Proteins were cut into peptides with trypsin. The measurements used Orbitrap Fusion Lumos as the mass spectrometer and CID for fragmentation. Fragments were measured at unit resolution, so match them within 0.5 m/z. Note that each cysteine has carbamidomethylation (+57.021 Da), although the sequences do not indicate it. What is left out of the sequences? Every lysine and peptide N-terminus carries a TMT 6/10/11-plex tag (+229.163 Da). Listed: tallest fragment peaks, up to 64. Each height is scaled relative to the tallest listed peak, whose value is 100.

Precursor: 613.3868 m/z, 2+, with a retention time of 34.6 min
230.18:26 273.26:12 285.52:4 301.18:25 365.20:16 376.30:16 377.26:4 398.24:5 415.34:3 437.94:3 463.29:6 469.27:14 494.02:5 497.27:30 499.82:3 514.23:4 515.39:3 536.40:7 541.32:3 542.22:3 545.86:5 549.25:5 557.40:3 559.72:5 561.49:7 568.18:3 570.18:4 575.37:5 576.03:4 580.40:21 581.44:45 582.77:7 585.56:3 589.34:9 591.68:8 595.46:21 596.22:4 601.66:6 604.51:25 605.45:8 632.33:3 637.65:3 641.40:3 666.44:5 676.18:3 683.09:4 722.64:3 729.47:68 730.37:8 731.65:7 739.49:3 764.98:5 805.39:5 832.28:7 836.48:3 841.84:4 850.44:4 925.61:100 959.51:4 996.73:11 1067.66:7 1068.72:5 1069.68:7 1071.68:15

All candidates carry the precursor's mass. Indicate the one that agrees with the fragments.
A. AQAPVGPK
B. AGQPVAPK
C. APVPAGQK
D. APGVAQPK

Answer: C (APVPAGQK). The counts of b and y ions that match are 6 for A, 5 for B, 12 for C and 7 for D.

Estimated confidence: confident
Marked peaks: 273.26 a1, 301.18 b1, 365.20 y5²⁺, 376.30 y1, 377.26 y1 isotope, 398.24 b2, 463.29 y7²⁺, 469.27 a3, 497.27 b3, 561.49 y3, 604.51 prec-H2O²⁺, 632.33 y4, 729.47 y5, 730.37 y5 isotope, 850.44 b7, 925.61 y7